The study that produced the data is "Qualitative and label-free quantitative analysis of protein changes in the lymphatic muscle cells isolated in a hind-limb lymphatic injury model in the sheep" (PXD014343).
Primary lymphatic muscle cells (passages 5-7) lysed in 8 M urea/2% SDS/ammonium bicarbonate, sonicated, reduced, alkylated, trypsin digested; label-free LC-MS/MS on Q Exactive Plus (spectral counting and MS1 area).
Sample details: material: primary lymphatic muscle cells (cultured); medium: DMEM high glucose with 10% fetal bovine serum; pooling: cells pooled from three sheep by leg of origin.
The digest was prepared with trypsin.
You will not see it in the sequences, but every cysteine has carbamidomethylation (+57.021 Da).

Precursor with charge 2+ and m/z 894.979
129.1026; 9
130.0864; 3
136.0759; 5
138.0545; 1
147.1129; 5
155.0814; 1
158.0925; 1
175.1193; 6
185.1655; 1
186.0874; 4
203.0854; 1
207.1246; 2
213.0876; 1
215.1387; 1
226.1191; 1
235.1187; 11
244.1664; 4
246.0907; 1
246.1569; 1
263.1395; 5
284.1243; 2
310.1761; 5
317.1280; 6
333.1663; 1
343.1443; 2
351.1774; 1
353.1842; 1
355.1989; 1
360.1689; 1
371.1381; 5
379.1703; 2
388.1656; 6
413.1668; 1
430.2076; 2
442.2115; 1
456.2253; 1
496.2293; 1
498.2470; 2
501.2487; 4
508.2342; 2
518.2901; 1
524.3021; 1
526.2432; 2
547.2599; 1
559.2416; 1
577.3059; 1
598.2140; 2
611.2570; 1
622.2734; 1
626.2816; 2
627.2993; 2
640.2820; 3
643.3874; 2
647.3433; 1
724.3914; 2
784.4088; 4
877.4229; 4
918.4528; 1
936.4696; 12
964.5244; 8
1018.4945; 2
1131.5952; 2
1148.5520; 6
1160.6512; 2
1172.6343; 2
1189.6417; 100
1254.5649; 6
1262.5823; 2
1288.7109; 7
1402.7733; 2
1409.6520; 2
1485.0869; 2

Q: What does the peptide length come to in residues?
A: Its length is 18 residues.

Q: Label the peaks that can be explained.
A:
  155.08 PG internal
  158.09 a2+
  175.12 y1+
  186.09 b2+
  203.09 MA internal
  226.12 PGA internal
  246.09 NM internal
  246.16 y2+
  317.13 b3+
  360.17 a4+
  371.14 b4-NH3+
  379.17 PSHG internal
  388.17 b4+
  501.25 b5+
  518.29 y10++
  547.26 PGAPSH internal
  643.39 y6+
  964.52 y9+
  1189.64 y12+
  1288.71 y13+

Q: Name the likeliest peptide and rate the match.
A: {"ANMALVPGAPSHGQLVAR": "very strong"}

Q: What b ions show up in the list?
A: b2, b3, b4 and b5.

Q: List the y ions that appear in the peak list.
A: y1, y2, y6, y9, y10, y12 and y13.